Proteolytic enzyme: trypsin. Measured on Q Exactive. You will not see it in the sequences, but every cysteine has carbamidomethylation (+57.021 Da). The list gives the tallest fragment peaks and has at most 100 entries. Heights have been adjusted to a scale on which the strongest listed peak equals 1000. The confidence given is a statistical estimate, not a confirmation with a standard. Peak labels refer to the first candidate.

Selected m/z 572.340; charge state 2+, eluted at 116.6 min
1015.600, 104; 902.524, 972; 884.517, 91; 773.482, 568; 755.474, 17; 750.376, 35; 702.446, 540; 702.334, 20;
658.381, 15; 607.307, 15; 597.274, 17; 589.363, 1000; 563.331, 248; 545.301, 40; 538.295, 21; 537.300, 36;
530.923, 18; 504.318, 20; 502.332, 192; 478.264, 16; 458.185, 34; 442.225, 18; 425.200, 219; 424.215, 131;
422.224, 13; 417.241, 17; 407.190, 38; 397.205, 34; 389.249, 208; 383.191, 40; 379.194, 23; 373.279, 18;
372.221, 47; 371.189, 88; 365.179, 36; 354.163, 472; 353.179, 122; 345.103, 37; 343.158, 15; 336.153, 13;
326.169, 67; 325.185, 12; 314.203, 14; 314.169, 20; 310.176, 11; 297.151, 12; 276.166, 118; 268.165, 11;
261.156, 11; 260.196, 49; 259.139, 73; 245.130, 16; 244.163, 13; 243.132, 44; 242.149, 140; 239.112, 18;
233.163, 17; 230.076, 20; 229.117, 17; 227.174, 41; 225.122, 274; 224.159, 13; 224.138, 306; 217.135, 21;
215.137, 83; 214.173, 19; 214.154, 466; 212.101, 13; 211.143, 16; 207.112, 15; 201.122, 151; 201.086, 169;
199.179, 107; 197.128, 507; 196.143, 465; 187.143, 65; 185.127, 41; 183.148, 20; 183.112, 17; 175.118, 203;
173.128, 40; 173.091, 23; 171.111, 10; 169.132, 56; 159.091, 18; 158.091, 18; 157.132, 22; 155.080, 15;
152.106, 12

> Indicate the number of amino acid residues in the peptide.
A total of 10 residues.

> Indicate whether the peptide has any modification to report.
No, none.

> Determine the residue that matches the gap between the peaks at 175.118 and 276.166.
That is a gap of 101.048, so it matches threonine (T) (residue mass 101.048).

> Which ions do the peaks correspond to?
175.118 y1 +R, 276.166 y2 +T, 389.249 y3 +L, 502.332 y4 +L, 589.363 y5 +S, 702.446 y6 +L, 773.482 y7 +A, 902.524 y8 +E, 1015.600 y9 +L, 242.149 b2 +QL, 371.189 b3 +E, 442.225 b4 +A, 158.091 y1-NH3, 259.139 y2-NH3, 372.221 y3-NH3, 755.474 y7-H2O, 884.517 y8-H2O, 224.138 b2-H2O, 225.122 b2-NH3, 353.179 b3-H2O, 354.163 b3-NH3, 424.215 b4-H2O, 425.200 b4-NH3, 537.300 b5-H2O, 214.154 a2, 563.331 precursor-H2O++, 157.132 internal AL-CO, 173.091 internal EA-CO, 173.128 internal LS-CO, 183.112 internal LS-H2O, 185.127 internal AL, 187.143 internal LT-CO, 197.128 internal LT-H2O, 199.179 internal LL-CO, 201.086 internal EA, 201.122 internal LS, 215.137 internal LT, 227.174 internal LL, 243.132 internal LE, 314.169 internal LEA, 314.203 internal LSL

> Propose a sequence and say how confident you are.
* QLEALSLLTR (99%)

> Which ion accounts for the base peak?
What appears at m/z 589.363 is y5, namely the last 5 residues (SLLTR), charge 1+.

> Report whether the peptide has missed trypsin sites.
There are none.

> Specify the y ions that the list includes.
y1, y2, y3, y4, y5, y6, y7, y8 and y9.